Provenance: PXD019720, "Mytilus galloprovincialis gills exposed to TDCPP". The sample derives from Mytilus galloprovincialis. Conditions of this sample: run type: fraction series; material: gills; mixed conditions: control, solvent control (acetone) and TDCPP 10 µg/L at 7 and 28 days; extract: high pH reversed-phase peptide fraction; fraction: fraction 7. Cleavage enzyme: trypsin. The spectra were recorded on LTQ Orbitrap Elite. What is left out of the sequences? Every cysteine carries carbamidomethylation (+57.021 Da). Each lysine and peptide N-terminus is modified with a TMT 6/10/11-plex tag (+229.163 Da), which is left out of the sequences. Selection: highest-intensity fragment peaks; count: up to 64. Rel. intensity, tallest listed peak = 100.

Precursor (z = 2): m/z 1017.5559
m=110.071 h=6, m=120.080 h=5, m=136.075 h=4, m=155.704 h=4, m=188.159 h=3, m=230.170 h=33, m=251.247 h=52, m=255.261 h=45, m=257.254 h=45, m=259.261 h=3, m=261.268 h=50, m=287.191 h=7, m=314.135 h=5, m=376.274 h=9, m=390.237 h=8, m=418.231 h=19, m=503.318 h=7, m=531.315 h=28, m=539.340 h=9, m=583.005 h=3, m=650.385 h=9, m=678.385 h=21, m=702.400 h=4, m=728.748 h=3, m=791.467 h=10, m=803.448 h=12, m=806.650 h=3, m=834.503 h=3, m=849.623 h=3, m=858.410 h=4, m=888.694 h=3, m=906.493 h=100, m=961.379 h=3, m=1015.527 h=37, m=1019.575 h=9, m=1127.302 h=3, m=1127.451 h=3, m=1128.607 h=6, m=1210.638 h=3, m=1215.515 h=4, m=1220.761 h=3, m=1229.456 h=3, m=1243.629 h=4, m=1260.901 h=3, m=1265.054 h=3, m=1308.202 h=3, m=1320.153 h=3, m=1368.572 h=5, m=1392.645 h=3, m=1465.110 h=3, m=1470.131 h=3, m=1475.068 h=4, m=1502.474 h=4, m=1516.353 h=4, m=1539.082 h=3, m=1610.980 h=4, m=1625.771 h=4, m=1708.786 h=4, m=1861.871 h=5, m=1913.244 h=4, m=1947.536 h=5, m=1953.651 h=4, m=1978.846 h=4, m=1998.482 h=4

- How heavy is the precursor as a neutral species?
  In daltons, 2033.097, from (m/z − 1.00728) × 2.

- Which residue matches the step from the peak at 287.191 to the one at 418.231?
  Subtraction gives 131.040, which matches the residue mass of methionine (M) (131.040).

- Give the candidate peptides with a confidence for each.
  {"GMLFLDIPDTYYK": "99%"}

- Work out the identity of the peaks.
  {"immonium F": 120.080, "immonium Y": 136.075, "tag ion": 230.170, "b1": 287.191, "internal-PDT": 314.135, "y1": 376.274, "a2": 390.237, "b2": 418.231, "a3": 503.318, "b3": 531.315, "y2": 539.340, "a4": 650.385, "b4": 678.385, "y3": 702.400, "b5": 791.467, "y4": 803.448, "b6": 906.493, "y6": 1015.527, "b7": 1019.575, "y7": 1128.607, "y8": 1243.629}

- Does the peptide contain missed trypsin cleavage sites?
  The peptide contains none.